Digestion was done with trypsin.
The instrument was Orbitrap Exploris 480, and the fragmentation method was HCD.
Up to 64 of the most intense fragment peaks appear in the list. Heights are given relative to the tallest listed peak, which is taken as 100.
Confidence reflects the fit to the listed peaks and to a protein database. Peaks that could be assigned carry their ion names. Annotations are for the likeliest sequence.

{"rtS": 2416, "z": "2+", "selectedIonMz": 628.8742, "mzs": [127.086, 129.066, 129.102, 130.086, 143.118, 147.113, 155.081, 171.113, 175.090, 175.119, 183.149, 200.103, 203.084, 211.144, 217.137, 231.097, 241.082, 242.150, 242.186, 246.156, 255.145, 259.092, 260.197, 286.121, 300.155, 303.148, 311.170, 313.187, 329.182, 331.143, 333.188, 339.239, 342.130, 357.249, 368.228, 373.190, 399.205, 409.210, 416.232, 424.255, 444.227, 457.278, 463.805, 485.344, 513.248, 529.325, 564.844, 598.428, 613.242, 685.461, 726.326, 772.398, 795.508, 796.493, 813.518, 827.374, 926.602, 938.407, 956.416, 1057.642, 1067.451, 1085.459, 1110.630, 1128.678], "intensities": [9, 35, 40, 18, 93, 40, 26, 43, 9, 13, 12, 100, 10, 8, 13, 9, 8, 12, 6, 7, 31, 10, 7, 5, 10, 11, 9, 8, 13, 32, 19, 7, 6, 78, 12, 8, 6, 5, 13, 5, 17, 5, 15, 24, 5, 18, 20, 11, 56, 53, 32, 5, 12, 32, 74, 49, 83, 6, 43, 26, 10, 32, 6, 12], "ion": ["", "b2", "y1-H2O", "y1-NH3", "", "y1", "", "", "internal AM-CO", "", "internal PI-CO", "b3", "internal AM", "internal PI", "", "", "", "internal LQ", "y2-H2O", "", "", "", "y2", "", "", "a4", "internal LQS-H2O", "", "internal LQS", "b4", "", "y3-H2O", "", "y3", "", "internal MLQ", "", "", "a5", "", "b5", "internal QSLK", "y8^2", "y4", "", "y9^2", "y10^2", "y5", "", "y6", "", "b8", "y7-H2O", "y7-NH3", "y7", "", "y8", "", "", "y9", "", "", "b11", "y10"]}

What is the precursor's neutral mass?
Computed: 1255.734 Da. Method: (m/z − 1.00728) × 2.

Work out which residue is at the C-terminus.
Residue: lysine (K).

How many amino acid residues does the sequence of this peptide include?
The peptide is 12 residues long.

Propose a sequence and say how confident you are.
GAAMLQSLKPIK [0.99]

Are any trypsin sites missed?
Count: 0.

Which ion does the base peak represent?
Ion b3 is the peak at m/z 200.103: the first 3 residues (GAA), charge 1+.